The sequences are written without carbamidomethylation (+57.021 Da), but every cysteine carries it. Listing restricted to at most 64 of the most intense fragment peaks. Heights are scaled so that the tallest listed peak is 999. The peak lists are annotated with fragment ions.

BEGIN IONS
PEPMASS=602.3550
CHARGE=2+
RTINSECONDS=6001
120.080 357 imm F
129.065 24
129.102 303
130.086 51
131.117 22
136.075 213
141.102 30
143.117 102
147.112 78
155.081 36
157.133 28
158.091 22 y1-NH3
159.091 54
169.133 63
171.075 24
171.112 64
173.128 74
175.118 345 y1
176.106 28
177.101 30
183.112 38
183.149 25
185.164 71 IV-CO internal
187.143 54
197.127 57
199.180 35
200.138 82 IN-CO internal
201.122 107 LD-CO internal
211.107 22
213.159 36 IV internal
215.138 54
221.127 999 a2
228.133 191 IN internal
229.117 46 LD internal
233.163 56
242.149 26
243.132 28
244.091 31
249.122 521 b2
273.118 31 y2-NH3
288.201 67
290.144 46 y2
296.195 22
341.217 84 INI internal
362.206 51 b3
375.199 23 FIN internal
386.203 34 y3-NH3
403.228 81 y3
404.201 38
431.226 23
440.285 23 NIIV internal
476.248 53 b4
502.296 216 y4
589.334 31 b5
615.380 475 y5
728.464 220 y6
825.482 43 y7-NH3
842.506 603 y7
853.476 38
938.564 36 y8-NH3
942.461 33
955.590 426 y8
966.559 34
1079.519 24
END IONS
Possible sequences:
1) TFINIIVLDR | confident
Error: -5.7 ppm | Matched intensity: 73% | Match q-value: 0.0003 | Organism: Mus musculus

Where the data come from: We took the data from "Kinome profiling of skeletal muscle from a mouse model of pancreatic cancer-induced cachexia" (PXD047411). The material is from Mus musculus. The study examines how pancreatic cancer-induced cachexia changes the active kinome of skeletal muscle. Mice received orthotopic pancreatic cancer cells or a sham surgery. Quadriceps muscle was collected when tumour-bearing mice showed cachexia and was profiled by kinase inhibitor bead enrichment and LC-MS/MS. The sample: strain: C57BL/6J; material: quadriceps muscle; extract: multiplexed kinase inhibitor bead enrichment. Peptides were produced with trypsin as the protease. The fragmentation method was HCD, and the measurements were made on Q Exactive HF.